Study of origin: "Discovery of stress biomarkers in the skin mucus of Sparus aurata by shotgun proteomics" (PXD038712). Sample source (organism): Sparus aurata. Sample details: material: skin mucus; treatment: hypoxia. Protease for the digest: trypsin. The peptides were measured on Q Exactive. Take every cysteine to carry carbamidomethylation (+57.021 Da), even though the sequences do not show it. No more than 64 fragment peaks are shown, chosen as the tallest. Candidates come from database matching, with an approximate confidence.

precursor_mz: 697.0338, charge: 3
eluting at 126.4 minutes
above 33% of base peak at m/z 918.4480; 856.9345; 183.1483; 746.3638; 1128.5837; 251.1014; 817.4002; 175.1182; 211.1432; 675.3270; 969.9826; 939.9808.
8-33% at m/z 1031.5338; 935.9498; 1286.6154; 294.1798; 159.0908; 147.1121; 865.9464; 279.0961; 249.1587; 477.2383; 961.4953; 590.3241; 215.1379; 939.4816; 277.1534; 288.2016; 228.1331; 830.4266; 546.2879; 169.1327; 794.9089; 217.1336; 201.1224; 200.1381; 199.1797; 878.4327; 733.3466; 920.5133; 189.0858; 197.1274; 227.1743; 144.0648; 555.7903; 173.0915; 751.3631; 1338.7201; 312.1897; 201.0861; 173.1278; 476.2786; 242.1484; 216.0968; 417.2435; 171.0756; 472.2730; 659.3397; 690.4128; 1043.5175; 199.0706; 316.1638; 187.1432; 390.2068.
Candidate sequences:
- YLTSQSAPLPLTAAEEELR: high
Formula: C92H149N23O32
Calculated mass: 2088.0739 Da
Backbone bonds with an ion: 12 of 18
Protein: Twinfilin-1 (TWF1, A0A671YCK4)
Position in protein: 138-156
Marked peaks: 175.1182: y1; 249.1587: a2; 277.1534: b2; 288.2016: y2; 294.1798: int(PLT-H2O); 312.1897: int(PLT); 417.2435: y3; 546.2879: y4; 555.7903: y10-H2O^2; 675.3270: y5; 733.3466: b7-H2O; 746.3638: y6; 751.3631: b7; 817.4002: y7; 918.4480: y8; 961.4953: b9; 1031.5338: y9; 1128.5837: y10; 1338.7201: y12